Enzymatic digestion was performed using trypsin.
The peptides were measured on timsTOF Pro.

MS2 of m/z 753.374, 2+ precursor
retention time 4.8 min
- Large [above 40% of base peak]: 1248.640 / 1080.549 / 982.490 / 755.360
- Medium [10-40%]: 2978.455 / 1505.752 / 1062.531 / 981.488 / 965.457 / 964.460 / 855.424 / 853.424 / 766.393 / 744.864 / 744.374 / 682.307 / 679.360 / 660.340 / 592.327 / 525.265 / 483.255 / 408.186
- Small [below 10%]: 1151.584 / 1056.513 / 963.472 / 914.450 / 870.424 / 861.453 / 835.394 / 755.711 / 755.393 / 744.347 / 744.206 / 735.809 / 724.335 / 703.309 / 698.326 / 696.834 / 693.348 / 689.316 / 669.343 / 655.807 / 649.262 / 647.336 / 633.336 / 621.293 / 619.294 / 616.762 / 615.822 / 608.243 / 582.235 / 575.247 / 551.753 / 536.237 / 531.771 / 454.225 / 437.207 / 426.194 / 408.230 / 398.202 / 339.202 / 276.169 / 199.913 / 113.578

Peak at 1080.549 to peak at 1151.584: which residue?
With a residue mass of 71.037, alanine (A) matches the gap of 71.035.

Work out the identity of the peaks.
592.327  y6
679.360  y7
766.393  y8
853.424  y9
981.488  y10
1080.549  y11
1151.584  y12
1248.640  y13
660.340  y14++
426.194  b5
525.265  b6
963.472  y10-H2O
964.460  y10-NH3
1062.531  y11-H2O
531.771  y11-H2O++
615.822  y13-H2O++
408.186  b5-H2O
398.202  a5
744.374  precursor-H2O++
744.864  precursor-NH3++
339.202  internal APAV
483.255  internal PAVQS

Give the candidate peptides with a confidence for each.
1. ADAPAVQSSSGLSSTK (confident)

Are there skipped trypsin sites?
It has none.